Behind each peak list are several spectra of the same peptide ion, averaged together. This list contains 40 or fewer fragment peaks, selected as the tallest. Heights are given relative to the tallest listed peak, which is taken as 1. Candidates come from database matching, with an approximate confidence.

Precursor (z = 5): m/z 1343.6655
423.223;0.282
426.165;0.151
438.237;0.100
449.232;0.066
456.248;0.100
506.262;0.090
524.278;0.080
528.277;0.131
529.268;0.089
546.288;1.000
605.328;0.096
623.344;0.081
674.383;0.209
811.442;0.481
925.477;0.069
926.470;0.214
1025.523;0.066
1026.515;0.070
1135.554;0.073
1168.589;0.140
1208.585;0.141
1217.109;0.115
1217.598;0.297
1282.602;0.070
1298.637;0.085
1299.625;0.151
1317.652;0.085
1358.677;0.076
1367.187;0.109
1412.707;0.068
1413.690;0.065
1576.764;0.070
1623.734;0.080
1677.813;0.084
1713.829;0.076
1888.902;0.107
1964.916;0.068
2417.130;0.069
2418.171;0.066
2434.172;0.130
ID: DYFPEPVTVSWNSGALTSGVHTFPAVLQSSGLYSLSSVVTVPSSSLGTQTYIC[Carbamidomethyl]NVN[Deamidated]HKPSNTK
Confidence in the match: toss-up
Fragment assignments: [(546.288, "y5+"), (811.442, "y7+"), (1217.598, "y22++"), (423.223, "internal-PEPV"), (926.470, "y8+"), (674.383, "y6+"), (1299.625, "y11+"), (426.165, "b3+"), (1208.585, "y22-H2O++"), (528.277, "y5-H2O+"), (2434.172, "y22+"), (1367.187, "y25++"), (1888.902, "y16-NH3+"), (506.262, "internal-QTYI"), (529.268, "y5-NH3+"), (1317.652, "y24++"), (623.344, "internal-PEPVTV"), (524.278, "internal-PEPVT"), (1358.677, "y25-NH3++"), (1135.554, "b10+"), (1026.515, "y9+ 13C"), (1282.602, "y11-NH3+"), (2417.130, "y22-NH3+"), (1412.707, "y12+"), (449.232, "y4+"), (1025.523, "y9+"), (2418.171, "y22-NH3+ 13C"), (1413.690, "y12+ 13C")]

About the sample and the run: Which fragmentation method? HCD.